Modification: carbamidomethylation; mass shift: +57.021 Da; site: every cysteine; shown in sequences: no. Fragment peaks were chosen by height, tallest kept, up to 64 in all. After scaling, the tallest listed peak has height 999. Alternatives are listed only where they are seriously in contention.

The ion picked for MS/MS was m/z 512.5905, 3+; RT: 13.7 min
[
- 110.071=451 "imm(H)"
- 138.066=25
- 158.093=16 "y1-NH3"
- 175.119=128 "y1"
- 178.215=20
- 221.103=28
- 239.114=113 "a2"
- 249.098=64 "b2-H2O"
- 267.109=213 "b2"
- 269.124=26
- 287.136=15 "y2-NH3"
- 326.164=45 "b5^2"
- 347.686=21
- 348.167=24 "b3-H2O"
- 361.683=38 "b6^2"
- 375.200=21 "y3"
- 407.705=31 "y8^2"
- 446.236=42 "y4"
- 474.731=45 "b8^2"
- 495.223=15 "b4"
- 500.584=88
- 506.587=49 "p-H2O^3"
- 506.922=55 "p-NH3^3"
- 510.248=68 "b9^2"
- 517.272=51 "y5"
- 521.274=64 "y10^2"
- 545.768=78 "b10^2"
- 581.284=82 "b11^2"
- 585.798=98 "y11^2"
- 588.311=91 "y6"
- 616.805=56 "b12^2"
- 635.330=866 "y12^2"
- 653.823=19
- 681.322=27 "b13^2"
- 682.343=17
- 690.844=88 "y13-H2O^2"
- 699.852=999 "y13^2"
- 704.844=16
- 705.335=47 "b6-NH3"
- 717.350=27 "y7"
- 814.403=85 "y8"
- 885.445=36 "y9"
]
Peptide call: HEVERAPEAAAAER
Conf.: very high, 99%
Modifications: none
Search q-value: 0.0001

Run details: Synthetic tryptic peptide pools, 1 h LC gradient, Orbitrap Fusion Lumos, DDA with HCD, ion trap CID, ETD fragmentation methods. Experimental condition: run type: standard; material: synthetic tryptic peptide pool. Note that fragmentation was by HCD. Origin: chemical peptide synthesis.